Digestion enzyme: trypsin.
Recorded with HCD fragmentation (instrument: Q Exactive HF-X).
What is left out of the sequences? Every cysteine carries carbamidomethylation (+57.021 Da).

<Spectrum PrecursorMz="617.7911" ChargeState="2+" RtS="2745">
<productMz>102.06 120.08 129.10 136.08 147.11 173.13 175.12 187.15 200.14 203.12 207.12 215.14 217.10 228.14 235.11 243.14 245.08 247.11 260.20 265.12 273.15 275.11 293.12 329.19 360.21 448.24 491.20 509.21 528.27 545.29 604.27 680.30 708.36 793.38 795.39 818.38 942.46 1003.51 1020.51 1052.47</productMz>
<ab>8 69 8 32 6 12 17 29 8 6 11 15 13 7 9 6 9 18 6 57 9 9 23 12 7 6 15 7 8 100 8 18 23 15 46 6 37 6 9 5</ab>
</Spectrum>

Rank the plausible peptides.
EYFSYPAAMR [99%]

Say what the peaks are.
{"a1": 102.06, "F immonium": 120.08, "Y immonium": 136.08, "y1": 175.12, "int. FS-CO": 207.12, "int. FS-H2O": 217.10, "int. FS": 235.11, "a2": 265.12, "y5++": 273.15, "b2-H2O": 275.11, "b2": 293.12, "y4": 448.24, "b4-H2O": 509.21, "y5-NH3": 528.27, "y5": 545.29, "y6": 708.36, "y7": 795.39, "y8": 942.46}

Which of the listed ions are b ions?
b2.

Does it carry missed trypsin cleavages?
No missed sites.

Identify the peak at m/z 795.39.
m/z 795.39 represents y7, namely the last 7 residues (SYPAAMR), charge 1+.